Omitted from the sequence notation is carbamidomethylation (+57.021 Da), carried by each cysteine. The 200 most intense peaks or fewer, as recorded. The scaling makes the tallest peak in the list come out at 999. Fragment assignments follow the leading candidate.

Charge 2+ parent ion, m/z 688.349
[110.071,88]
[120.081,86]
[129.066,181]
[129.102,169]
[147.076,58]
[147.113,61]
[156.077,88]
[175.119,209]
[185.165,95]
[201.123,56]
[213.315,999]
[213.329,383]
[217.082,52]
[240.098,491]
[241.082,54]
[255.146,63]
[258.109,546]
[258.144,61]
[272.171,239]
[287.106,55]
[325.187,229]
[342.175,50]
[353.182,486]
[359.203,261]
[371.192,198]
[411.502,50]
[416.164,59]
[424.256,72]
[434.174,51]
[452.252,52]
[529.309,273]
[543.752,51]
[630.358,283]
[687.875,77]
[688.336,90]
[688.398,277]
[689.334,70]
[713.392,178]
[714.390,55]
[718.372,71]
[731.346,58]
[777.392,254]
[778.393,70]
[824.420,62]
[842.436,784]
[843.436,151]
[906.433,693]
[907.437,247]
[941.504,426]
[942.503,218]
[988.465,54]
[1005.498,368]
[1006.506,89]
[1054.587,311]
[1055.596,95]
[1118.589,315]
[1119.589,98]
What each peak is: 175.119 (y1); 272.171 (y2); 359.203 (y3); 529.309 (y5); 630.358 (y6); 777.392 (y7); 906.433 (y8); 1005.498 (y9); 1118.589 (y10); 258.109 (b2); 371.192 (b3); 255.146 (y2-17); 342.175 (y3-17); 713.392 (y7-64); 842.436 (y8-64); 941.504 (y9-64); 1054.587 (y10-64); 240.098 (b2-18); 241.082 (b2-17); 353.182 (b3-18); 452.252 (b4-18); 201.123 (internal LS); 258.144 (internal GLS); 714.390 (y7-64 M+1); 778.393 (y7 M+1); 843.436 (y8-64 M+1); 907.437 (y8 M+1); 942.503 (y9-64 M+1); 1006.506 (y9 M+1); 1055.596 (y10-64 M+1); 1119.589 (y10 M+1)
Matches:
  EQLVEM[Oxidation]TGLSPR (99%)
Modifications: oxidation on M6
Molecular formula: C57H98N16O21S
Monoisotopic mass: 1374.6813 Da

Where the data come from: Recorded for this sample: material: SDS-PAGE gel band of immunoprecipitate; treatment: immunoprecipitation with monoclonal antibody; extract: antibody pull-down, in-gel digest. For digestion, trypsin was used. Fragmented using HCD.